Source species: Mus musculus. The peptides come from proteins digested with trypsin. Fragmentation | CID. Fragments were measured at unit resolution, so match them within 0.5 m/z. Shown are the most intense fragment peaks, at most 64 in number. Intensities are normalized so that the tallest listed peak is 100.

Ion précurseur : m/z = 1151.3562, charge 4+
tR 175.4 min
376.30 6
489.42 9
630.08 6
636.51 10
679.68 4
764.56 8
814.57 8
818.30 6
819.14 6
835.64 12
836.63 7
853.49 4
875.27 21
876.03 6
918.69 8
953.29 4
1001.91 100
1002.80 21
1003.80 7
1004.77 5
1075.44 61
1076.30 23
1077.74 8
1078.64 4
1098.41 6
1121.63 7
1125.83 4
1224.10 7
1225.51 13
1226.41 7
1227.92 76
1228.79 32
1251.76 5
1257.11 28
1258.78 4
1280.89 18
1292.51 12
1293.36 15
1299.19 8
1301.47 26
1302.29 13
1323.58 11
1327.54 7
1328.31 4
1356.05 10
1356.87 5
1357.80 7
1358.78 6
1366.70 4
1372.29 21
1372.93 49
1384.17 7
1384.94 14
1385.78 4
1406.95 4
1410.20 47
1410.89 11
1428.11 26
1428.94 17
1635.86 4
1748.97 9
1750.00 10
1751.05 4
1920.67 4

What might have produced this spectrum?
[TMT6plex]-NPFLITDEVVDYISGGGFSNVFPRPPYQEEAVAQFLK[TMT6plex] [0.99]

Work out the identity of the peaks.
1001.91 is y15^2; 1227.92 is b21^2; 1075.44 is y16^2; 1301.47 is b22^2 or y33^3; 1428.11 is y24^2 or b24^2; 875.27 is y13^2 or b13^2; 1225.51 is y19^2; 835.64 is y5; 1356.05 is y22^2; 636.51 is y3; 1748.97 is y13 or b13; 489.42 is y2; 814.57 is b5; 918.69 is b14^2; 764.56 is y4; 1299.19 is y20^2; 1077.74 is b18^2; 836.63 is y5 isotope; 1384.17 is y23^2; 1357.80 is b10; 1327.54 is y21^2; 1358.78 is b10 isotope; 376.30 is y1; 953.29 is y14^2; 1258.78 is b9; 1635.86 is b12

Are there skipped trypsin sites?
No site was missed.

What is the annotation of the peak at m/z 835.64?
The ion observed at m/z 835.64 is y5. It represents the last 5 residues (AQFLK), charge 1+.

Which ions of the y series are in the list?
y1, y2, y3, y4, y5, y14, y15, y16, y19, y20, y21, y22 and y23.

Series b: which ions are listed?
b5, b9, b10, b12, b14, b18 and b21.